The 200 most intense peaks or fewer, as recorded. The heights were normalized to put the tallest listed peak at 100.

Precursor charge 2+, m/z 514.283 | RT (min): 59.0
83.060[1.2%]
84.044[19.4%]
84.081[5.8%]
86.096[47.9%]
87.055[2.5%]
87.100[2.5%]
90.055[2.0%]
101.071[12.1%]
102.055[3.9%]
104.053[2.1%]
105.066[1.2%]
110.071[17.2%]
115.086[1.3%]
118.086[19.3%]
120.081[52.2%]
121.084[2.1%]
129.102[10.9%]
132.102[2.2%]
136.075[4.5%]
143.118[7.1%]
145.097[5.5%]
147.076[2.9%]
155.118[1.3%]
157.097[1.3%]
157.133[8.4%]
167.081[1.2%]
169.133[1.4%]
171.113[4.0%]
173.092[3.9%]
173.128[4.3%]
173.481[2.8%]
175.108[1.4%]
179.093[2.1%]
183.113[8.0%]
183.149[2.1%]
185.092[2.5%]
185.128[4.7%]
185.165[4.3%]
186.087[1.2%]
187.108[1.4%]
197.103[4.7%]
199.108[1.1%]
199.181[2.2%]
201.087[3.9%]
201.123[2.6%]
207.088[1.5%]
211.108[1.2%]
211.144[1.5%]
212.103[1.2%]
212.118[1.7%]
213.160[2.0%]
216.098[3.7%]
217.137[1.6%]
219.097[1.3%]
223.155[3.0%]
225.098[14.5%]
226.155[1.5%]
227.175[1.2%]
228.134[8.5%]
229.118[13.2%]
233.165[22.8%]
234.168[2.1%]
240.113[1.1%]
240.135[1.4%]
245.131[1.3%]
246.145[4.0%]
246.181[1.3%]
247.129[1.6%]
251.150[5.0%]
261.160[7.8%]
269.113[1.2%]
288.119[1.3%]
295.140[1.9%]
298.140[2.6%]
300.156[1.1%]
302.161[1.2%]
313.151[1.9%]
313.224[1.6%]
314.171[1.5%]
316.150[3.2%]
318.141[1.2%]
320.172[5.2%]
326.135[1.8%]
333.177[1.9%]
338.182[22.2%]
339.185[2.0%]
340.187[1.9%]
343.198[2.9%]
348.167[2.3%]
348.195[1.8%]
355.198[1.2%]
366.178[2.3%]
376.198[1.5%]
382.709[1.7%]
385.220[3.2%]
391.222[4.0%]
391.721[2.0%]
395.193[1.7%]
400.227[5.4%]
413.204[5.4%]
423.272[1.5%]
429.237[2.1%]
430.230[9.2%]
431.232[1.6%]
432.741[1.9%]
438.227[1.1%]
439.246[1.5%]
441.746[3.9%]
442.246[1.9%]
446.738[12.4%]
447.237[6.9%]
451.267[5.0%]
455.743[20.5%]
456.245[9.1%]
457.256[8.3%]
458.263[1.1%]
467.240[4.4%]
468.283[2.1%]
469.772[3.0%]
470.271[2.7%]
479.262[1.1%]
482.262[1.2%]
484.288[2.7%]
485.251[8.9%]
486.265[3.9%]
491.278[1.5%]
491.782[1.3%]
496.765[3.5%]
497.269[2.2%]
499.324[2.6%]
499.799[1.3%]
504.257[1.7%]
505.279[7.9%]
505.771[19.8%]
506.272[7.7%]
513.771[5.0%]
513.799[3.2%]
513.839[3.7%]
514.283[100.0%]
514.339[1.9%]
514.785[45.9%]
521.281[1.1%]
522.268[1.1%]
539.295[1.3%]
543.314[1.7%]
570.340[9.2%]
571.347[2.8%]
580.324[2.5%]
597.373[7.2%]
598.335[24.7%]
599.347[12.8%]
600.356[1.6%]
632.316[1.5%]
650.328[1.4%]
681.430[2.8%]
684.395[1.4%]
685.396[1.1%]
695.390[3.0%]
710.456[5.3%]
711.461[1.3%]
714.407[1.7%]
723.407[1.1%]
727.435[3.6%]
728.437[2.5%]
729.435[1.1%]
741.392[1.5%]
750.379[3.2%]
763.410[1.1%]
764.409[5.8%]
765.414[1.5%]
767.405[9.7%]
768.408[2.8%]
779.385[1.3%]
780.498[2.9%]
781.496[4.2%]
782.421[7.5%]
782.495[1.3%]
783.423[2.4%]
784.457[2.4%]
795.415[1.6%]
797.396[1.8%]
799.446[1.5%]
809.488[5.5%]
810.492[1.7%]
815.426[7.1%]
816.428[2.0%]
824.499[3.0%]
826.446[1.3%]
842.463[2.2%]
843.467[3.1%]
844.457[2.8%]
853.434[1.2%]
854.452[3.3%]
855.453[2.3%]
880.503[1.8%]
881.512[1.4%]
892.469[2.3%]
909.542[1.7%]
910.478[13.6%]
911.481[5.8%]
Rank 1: FLSHLPSQV
Conf.: firm, 99%
Chemical formula: C48H74N12O13
Theoretical neutral mass: 1026.5498 Da
Backbone bonds with an ion: 7 of 8
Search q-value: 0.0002
Taxon: Homo sapiens
Precursor neutral mass: 1026.551 Da
Identified fragments: {"118.086": "y1", "246.145": "y2", "333.177": "y3", "430.230": "y4", "543.314": "y5", "767.405": "y7", "261.160": "b2", "348.195": "b3", "485.251": "b4", "598.335": "b5", "695.390": "b6", "782.421": "b7", "910.478": "b8", "455.743": "b8++", "228.134": "y2-H2O", "229.118": "y2-NH3", "316.150": "y3-NH3", "413.204": "y4-NH3", "750.379": "y7-NH3", "467.240": "b4-H2O", "580.324": "b5-H2O", "764.409": "b7-H2O", "382.709": "b7-H2O++", "892.469": "b8-H2O", "446.738": "b8-H2O++", "233.165": "a2", "457.256": "a4", "570.340": "a5", "505.279": "parent-H2O++", "505.771": "parent-NH3++", "514.283": "parent++", "157.097": "internal-PS-CO", "167.081": "internal-PS-H2O", "173.128": "internal-LS-CO", "183.113": "internal-LS-H2O", "183.149": "internal-LP-CO", "185.092": "internal-PS", "197.103": "internal-SH-CO", "201.123": "internal-LS", "207.088": "internal-SH-H2O", "211.144": "internal-LP", "216.098": "internal-SQ", "223.155": "internal-HL-CO", "225.098": "internal-SH", "251.150": "internal-HL", "295.140": "internal-PSQ-H2O", "313.151": "internal-PSQ", "320.172": "internal-LSH-H2O", "338.182": "internal-LSH", "451.267": "internal-LSHL", "84.044": "imm(Q-NH3)", "86.096": "imm(L/I)", "101.071": "imm(Q)", "110.071": "imm(H)", "120.081": "imm(F)", "87.100": "imm(L/I) isotope", "121.084": "imm(F) isotope", "234.168": "a2 isotope", "339.185": "internal-LSH isotope", "431.232": "y4 isotope", "447.237": "b8-H2O++ isotope", "456.245": "b8++ isotope", "458.263": "a4 isotope", "506.272": "parent-NH3++ isotope", "514.785": "parent++ isotope", "571.347": "a5 isotope", "765.414": "b7-H2O isotope", "768.408": "y7 isotope", "783.423": "b7 isotope", "911.481": "b8 isotope"}
Another precursor seems to contribute: RLSEIPIEA (2+, m/z 514.29): y1 90.055, y2 219.097, y4 429.237, b4 486.265, b5 599.347, b7 809.488

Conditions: Source species: Homo sapiens. Sample details: run type: fraction series; strain: SK-N-MC expressing HLA-A*02:01; material: cells; health: Ewing sarcoma; treatment: interferon gamma; dose: 100 IU/mL; time: 24 h; extract: HLA class I peptides (bb7.2 immunoprecipitation); fraction: 9. Sample preparation did not include digestion with a protease. The measurements used Orbitrap Fusion as the mass spectrometer and HCD for fragmentation.